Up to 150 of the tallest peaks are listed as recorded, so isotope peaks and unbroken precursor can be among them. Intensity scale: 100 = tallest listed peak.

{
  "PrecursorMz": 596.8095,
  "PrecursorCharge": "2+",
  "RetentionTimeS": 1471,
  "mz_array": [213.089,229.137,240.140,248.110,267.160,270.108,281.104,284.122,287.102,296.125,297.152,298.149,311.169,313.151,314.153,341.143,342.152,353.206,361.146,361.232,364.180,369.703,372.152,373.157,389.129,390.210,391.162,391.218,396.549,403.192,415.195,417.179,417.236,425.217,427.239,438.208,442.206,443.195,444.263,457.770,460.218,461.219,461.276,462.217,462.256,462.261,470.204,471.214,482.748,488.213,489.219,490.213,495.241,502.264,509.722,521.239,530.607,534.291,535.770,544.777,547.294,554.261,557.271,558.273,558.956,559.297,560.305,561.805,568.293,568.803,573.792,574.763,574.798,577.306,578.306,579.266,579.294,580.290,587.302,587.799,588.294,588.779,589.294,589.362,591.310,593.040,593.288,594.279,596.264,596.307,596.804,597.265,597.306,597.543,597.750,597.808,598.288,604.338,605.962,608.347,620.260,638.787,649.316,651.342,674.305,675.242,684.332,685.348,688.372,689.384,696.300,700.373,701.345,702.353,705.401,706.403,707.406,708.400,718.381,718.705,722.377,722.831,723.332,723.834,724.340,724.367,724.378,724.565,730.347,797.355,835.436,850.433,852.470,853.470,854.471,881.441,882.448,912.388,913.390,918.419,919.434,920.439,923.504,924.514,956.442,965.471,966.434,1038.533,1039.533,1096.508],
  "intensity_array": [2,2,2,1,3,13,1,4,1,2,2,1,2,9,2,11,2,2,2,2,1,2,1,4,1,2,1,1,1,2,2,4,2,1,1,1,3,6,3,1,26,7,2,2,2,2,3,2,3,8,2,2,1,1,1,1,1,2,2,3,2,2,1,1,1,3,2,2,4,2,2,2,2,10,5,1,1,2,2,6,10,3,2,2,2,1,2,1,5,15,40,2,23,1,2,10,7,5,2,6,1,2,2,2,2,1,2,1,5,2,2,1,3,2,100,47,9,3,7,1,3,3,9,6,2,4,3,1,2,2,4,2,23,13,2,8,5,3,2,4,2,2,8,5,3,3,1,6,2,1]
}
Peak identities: 270.108 b3, 284.122 PDA internal, 313.151 a4, 314.153 a4 isotope, 341.143 b4, 353.206 y6 2+, 460.218 a5, 461.219 a5 isotope, 461.276 y4, 462.261 y8 2+, 470.204 b5-H2O, 488.213 b5, 489.219 b5 isotope, 559.297 y10-H2O 2+, 568.293 y10 2+, 587.799 parent-H2O 2+, 588.294 parent-NH3 2+, 596.804 parent 2+, 597.306 parent 2+ isotope, 597.808 parent 2+ 2nd isotope, 608.347 y5, 688.372 y6-NH3, 705.401 y6, 706.403 y6 isotope, 707.406 y6 2nd isotope, 835.436 y7-NH3, 852.470 y7, 853.470 y7 isotope, 854.471 y7 2nd isotope, 923.504 y8, 924.514 y8 isotope, 1038.533 y9, 1039.533 y9 isotope
Proposed sequence: GPDAFPFTGRK
Chance of being right: 99%
Modified residues: none
Elemental formula: C55H81N15O15
Calculated monoisotopic mass: 1191.6037 Da
Precursor mass error: +0.7 ppm
Backbone bonds with an ion: 7 of 10
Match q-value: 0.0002
Precursor neutral mass: 1191.604 Da

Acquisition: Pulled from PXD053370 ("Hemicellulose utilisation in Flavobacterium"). Species sampled: Flavobacterium sp. F52. The protein sample was treated with trypsin for digestion. Instrument = Orbitrap Fusion.